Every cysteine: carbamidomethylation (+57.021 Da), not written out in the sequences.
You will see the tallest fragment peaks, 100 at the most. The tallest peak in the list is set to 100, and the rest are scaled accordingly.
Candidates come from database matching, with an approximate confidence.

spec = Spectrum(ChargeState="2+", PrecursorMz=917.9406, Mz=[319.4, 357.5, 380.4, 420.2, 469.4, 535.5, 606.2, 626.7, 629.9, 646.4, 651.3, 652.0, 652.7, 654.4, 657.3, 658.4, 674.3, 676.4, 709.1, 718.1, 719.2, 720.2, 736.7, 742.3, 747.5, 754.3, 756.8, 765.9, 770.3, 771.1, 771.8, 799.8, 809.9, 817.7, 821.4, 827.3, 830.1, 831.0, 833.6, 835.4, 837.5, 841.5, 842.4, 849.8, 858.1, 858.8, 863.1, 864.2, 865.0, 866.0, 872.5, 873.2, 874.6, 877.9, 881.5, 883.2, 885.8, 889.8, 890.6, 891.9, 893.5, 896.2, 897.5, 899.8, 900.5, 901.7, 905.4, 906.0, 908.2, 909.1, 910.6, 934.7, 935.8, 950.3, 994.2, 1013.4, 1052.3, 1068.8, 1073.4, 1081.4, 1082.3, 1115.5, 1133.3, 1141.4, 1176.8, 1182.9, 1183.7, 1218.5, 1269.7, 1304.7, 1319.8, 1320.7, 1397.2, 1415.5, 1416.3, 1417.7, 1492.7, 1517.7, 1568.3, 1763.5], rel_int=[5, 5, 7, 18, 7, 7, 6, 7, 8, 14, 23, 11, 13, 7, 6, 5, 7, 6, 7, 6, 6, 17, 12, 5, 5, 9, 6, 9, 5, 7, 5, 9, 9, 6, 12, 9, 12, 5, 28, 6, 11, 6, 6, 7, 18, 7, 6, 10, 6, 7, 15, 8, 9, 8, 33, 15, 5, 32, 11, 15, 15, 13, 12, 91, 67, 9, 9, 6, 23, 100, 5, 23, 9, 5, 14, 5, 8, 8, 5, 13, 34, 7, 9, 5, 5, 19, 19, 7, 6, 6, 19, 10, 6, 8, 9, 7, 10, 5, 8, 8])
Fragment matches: y4 at 420.2, y5 at 535.5, y13^2 at 718.1, b7-H2O at 736.7, b7 at 754.3, y8 at 833.6, y16^2 at 874.6, precursor-H2O^2 at 909.1, y9 at 934.7, y9 iso1 at 935.8, b10 at 1115.5, y11 at 1182.9, y12 at 1319.8, y12 iso1 at 1320.7
Hits:
#1 SAELDHTFTLNADSTGR	0.99
PTMs: none
Formula: C76H119N23O30
Backbone bonds with an ion: 10 of 16
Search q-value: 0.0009
Protein: Glyoxal oxidase (M408DRAFT_16683, A0A0C2XDS2)
Taxon: Serendipita vermifera
Neutral mass: 1833.867 Da
Order not shown by the fragments: A2-L4, N11-A12, S14-R17

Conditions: Organism: Serendipita vermifera MAFF 305830. Recorded for this sample: method: 2D LC-MS/MS, LTQ Orbitrap. The enzyme used for digestion was trypsin. Fragment masses are of low resolution, good to about 0.5 m/z.